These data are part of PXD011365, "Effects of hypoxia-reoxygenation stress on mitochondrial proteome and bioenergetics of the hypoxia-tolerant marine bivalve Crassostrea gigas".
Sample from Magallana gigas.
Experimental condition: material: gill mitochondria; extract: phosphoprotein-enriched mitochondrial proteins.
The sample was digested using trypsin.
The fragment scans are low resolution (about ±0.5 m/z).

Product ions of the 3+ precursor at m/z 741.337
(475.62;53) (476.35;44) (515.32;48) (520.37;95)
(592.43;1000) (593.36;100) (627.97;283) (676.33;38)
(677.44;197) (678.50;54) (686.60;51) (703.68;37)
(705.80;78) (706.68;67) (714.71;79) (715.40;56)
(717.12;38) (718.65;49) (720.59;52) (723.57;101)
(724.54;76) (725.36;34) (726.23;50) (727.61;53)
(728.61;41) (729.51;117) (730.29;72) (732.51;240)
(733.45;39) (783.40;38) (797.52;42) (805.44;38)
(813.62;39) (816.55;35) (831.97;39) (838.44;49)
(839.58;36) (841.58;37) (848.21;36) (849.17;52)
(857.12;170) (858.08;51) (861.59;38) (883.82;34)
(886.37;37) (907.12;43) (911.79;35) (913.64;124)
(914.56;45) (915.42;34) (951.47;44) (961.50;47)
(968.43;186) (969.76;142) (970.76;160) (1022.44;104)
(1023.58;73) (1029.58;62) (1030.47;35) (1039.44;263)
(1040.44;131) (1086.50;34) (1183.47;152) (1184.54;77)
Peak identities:
y9 1086.50
y10 +P 1183.47
y10^2 592.43
y11^2 +A 627.97
b8 968.43
b9 +A 1039.44
b9^2 520.37
y15-H2O^2 857.12
b9-NH3 1022.44
b9-NH3 13C 1023.58
b9 13C 1040.44
y10 13C 1184.54
Shortlist:
1) QSLYNQSFAPGPYDNFSMR, 60%